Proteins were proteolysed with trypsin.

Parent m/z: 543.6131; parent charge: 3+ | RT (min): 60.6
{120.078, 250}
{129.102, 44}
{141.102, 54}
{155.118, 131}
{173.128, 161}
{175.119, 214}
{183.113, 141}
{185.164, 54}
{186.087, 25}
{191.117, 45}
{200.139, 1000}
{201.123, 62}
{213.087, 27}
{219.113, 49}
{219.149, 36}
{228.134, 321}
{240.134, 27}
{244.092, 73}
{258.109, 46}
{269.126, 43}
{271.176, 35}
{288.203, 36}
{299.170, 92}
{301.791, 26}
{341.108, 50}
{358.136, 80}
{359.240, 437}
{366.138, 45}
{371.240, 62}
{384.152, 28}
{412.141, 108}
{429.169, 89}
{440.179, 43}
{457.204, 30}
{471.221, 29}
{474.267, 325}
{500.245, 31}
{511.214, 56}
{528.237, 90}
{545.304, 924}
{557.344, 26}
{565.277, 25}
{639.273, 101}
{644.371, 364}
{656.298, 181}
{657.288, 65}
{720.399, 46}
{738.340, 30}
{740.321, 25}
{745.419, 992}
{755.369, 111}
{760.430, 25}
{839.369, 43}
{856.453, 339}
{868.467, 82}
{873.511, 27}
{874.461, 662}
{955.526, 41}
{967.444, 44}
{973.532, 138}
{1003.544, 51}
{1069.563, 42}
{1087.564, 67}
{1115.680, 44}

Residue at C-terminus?
Arginine, R.

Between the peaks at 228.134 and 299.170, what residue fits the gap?
The residue matching the gap of 71.036 is alanine (A), residue mass 71.037.

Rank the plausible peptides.
NIAN[Deamidated]GANVETVADALR - very high

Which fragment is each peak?
y1 (175.119); y2 (288.203); y3 (359.240); y4 (474.267); y5 (545.304); y6 (644.371); y7 (745.419); y8 (874.461); y9 (973.532); y10 (1087.564); b2 (228.134); b3 (299.170); b5 (471.221); b7 (656.298); b8 (755.369); y8-H2O (856.453); y9-H2O (955.526); y10-H2O (1069.563); b7-NH3 (639.273); b8-NH3 (738.340); b10-H2O (967.444); a2 (200.139); a3 (271.176); int(TV-CO) (173.128); int(TV-H2O) (183.113); int(AN) (186.087); int(TV) (201.123); int(AN[Deamidated]G) (244.092); int(ADA) (258.109); int(N[Deamidated]GAN) (358.136)

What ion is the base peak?
The peak at m/z 200.139 is the ion a2, which here means the first 2 residues (NI), charge 1+, minus CO.

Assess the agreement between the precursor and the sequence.
The calculated m/z equals 543.6128; accordingly, the error equals +0.6 ppm.

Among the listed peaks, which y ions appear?
y1, y2, y3, y4, y5, y6, y7, y8, y9 and y10.